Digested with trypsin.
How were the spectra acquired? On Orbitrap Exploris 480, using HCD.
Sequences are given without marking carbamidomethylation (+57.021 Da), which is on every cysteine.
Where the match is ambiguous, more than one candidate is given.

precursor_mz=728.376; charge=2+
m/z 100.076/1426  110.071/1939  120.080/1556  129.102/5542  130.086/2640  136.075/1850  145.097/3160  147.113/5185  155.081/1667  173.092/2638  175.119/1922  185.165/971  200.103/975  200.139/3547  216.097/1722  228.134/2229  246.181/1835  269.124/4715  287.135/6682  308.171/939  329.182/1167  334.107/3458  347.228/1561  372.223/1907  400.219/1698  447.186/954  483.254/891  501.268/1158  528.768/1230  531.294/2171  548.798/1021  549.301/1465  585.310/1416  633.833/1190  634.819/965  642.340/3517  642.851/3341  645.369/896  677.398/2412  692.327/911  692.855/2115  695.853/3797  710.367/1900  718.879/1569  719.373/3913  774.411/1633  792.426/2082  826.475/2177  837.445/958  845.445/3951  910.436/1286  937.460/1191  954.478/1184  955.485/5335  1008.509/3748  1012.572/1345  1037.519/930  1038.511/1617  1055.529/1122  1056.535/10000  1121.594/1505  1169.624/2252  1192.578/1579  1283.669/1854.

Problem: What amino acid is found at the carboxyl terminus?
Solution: The residue is lysine (K).

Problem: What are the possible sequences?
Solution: ATNLTYDKW[+15.9949]TVK
Match probability: 90%

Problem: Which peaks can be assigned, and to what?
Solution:
129.102  y1-18
130.086  y1-17
136.075  Imm-Y
145.097  a2
147.113  y1
155.081  b2-18
173.092  b2
200.139  internal-NL-28
216.097  internal-TN
228.134  internal-NL
246.181  y2
269.124  b3-18
287.135  b3
329.182  internal-TNL
347.228  y3
372.223  a4
400.219  b4
483.254  b5-18
501.268  b5
528.768  y8(2+)
531.294  y4-18
549.301  y4
585.310  y9(2+)
642.340  y10(2+)
677.398  y5
692.855  y11(2+)
719.373  prec-18(2+)
774.411  y6-18
792.426  y6
955.485  y7
1038.511  y8-18
1056.535  y8
1169.624  y9
1192.578  b10-18
1283.669  y10

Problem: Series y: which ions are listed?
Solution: y1, y2, y3, y4, y5, y6, y7, y8, y9, y10 and y11.